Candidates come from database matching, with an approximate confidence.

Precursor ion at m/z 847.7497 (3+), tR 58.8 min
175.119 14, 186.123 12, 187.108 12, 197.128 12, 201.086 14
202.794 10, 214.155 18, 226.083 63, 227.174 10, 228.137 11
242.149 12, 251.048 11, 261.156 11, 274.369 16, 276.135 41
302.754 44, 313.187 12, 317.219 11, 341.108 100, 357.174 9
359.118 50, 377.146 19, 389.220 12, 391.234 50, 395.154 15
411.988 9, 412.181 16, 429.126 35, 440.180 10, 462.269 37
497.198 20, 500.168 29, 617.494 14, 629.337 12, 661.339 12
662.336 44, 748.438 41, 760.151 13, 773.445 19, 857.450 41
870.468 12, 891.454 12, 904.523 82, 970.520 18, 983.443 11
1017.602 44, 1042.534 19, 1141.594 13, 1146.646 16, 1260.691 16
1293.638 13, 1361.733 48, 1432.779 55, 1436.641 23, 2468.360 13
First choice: ENDVGAYTC[Carbamidomethyl]VATNEIGVTK[Carbamidomethyl]APFK
Posterior probability: 0.75
Other possibilities: anything else (0.25)
Assigned peaks: 391.234 (y3); 462.269 (y4); 748.438 (y6); 904.523 (y8); 1017.602 (y9); 1146.646 (y10); 1260.691 (y11); 1361.733 (y12); 1432.779 (y13); 1042.534 (y19 2+); 359.118 (b3); 226.083 (b2-H2O); 341.108 (b3-H2O); 440.180 (b4-H2O); 497.198 (b5-H2O); 357.174 (NEI internal)

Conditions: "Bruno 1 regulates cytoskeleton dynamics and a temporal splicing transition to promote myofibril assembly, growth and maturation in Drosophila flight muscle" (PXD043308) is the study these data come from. The analysed material came from Drosophila melanogaster. Dissected flight muscle (30 flies per sample) processed with iST kit (trypsin); peptides separated on 25 cm C18 nanoLC column, 100 min gradient; Q Exactive HF, data-dependent top-10 acquisition, label-free. Conditions of this sample: material: flight muscle. Proteins were cut into peptides with trypsin. The mass spectrometer used was Q Exactive HF, with HCD as the fragmentation method.